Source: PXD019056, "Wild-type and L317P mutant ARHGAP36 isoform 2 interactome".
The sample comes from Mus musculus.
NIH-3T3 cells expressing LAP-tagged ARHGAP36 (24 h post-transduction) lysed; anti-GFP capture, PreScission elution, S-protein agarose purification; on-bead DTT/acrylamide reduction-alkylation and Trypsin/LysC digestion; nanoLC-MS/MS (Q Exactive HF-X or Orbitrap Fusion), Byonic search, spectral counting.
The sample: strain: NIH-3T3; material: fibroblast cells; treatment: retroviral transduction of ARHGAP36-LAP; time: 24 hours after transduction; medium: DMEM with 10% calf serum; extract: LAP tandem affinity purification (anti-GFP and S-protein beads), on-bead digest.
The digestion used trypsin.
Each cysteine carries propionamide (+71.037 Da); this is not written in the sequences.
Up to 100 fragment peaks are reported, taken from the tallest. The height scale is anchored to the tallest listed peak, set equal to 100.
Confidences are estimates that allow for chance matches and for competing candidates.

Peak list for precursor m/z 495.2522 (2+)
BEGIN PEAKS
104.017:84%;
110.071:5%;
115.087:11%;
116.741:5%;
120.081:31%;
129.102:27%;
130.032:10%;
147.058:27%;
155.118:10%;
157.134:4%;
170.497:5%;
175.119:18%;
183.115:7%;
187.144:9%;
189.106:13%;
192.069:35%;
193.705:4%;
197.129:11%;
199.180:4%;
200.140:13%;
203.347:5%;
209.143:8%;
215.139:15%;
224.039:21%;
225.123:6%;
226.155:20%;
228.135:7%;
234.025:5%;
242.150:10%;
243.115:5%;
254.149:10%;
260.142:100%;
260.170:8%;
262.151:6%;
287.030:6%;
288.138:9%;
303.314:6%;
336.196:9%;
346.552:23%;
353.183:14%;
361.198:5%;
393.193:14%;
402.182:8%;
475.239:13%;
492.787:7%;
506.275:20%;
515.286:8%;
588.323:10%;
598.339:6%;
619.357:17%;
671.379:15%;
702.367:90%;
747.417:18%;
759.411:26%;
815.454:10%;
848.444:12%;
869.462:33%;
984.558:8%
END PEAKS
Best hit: CININWR
Posterior probability: 0.99
Could also be: none close
Molecular formula: C43H68N14O11S; Theoretical neutral mass: 988.4913 Da; Backbone bonds with an ion: 6 of 6; Organism: Mus musculus; Neutral mass: 988.490 Da; Residues the ladder does not order: none
Matched peaks:
a1: 147.06
y1: 175.12
a2: 260.14
b2: 288.14
y2: 361.20
b3: 402.18
y3: 475.24
y4: 588.32
y5: 702.37
y6: 815.45